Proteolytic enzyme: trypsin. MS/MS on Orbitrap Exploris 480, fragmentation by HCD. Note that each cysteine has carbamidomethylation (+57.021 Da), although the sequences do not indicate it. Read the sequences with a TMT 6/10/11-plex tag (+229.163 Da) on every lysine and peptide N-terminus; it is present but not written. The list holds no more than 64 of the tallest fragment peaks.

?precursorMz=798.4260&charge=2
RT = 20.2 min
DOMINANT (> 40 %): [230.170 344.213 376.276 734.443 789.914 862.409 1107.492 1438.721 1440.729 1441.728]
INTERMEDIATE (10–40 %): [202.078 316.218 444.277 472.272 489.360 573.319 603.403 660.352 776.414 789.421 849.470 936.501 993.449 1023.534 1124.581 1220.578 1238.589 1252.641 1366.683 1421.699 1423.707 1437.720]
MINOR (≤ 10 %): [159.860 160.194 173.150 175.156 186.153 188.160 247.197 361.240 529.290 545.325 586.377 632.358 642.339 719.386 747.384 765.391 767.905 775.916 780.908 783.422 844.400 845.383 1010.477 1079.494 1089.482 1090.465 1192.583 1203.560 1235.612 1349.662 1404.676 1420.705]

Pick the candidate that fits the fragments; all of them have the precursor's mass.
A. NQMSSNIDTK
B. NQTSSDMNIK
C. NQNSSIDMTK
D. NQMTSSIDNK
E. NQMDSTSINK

B, that is, NQTSSDMNIK.

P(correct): 99%
Fragment matches: 230.17 -> tag ion | 316.22 -> a1 | 344.21 -> b1 | 376.28 -> y1 | 444.28 -> a2 | 472.27 -> b2 | 489.36 -> y2 | 545.33 -> a3 | 573.32 -> b3 | 586.38 -> y3-NH3 | 603.40 -> y3 | 632.36 -> a4 | 642.34 -> b4-H2O | 660.35 -> b4 | 719.39 -> a5 | 734.44 -> y4 | 747.38 -> b5 | 789.42 -> p-H2O²⁺ | 789.91 -> p-NH3²⁺ | 844.40 -> b6-H2O | 845.38 -> b6-NH3 | 849.47 -> y5 | 862.41 -> b6 | 936.50 -> y6 | 993.45 -> b7 | 1023.53 -> y7 | 1079.49 -> a8 | 1089.48 -> b8-H2O | 1090.47 -> b8-NH3 | 1107.49 -> b8 | 1124.58 -> y8 | 1192.58 -> a9 | 1203.56 -> b9-NH3 | 1220.58 -> b9 | 1235.61 -> y9-NH3 | 1252.64 -> y9